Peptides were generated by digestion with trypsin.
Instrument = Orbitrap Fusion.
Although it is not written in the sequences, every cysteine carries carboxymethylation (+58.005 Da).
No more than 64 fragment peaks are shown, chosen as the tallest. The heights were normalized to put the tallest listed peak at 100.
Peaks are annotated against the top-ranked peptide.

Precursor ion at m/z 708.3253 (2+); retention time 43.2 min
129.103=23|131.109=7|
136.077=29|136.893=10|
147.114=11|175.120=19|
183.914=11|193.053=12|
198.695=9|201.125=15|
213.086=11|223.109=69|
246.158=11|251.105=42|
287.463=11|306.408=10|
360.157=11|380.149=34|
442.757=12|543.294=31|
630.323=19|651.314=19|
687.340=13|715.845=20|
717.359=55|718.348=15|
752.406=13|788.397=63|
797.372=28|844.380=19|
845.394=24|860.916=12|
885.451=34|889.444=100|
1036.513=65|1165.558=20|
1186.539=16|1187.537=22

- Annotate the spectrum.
  136.077 imm(Y)
175.120 y1
223.109 a2
246.158 y2
251.105 b2
380.149 b3
543.294 y5
630.323 y6
717.359 y7
788.397 y8
889.444 y9
1036.513 y10
1165.558 y11

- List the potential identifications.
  {"SYEFTASSPAEAR": "99%"}

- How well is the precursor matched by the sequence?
  m/z (calc) = 708.3255; error = -0.3 ppm.